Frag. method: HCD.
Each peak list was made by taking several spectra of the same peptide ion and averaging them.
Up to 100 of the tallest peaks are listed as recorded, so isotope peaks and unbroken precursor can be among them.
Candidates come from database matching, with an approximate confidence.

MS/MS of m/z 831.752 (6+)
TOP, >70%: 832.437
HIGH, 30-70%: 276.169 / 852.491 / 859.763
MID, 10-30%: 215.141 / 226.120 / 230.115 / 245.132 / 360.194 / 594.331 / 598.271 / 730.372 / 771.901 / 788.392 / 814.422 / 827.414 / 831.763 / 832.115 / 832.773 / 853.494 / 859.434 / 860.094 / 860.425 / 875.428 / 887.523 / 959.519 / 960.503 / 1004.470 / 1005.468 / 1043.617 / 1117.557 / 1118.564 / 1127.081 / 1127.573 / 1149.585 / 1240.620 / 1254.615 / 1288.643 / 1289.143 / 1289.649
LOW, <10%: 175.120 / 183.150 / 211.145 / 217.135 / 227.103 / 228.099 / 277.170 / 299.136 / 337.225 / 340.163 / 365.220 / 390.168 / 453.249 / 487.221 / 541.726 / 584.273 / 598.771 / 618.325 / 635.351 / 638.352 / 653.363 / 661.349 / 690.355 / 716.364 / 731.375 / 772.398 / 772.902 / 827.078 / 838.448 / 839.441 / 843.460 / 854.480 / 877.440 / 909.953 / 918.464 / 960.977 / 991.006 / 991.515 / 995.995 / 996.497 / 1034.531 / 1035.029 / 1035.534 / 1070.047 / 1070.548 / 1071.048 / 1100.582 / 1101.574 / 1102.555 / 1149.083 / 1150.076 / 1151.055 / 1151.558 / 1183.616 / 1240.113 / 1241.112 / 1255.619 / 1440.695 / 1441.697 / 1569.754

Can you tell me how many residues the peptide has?
42 residues.

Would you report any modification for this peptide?
No, nothing to report.

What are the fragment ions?
175.12 y1 +R; 276.17 y2 +T; 618.33 y5 +NID; 875.43 y7 +QE; 1004.47 y8 +E; 1117.56 y9 +I; 1254.62 y10 +H; 1440.70 y11 +W; 909.95 y14^2+ +HLQ; 996.00 y16^2+ +AT; 1240.11 y20^2+; 827.08 y20^3+; 1288.64 y21^2+ +P; 859.43 y21^3+; 918.46 b16^2+; 1149.08 b20^2+; 228.10 b3-H2O; 299.14 b4-H2O; 831.76 precursor^6+; 230.12 int ASA; 390.17 int PEY; 487.22 int PPEY; 277.17 y2 iso1; 827.41 y20^3+ iso1; 859.76 y21^3+ iso1; 860.09 y21^3+ iso2; 860.43 y21^3+ iso3; 996.50 y16^2+ iso1; 1005.47 y8 iso1; 1118.56 y9 iso1; 1149.59 b20^2+ iso1; 1150.08 b20^2+ iso2; 1240.62 y20^2+ iso1; 1241.11 y20^2+ iso2; 1255.62 y10 iso1; 1289.14 y21^2+ iso1; 1289.65 y21^2+ iso2; 1441.70 y11 iso1

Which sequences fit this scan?
SASAFNTDKLLWLNHHYINALPPEYVATHLQWHIEQENIDTR (almost certain)

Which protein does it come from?
Glutamate--tRNA ligase (gltX, P04805), residues 294 to 335.

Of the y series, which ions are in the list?
y1, y2, y5, y7, y8, y9, y10, y11, y14, y16, y20 and y21.

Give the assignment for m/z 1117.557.
That's y9 at m/z 1117.557, in other words the last 9 residues (IEQENIDTR), charge 1+.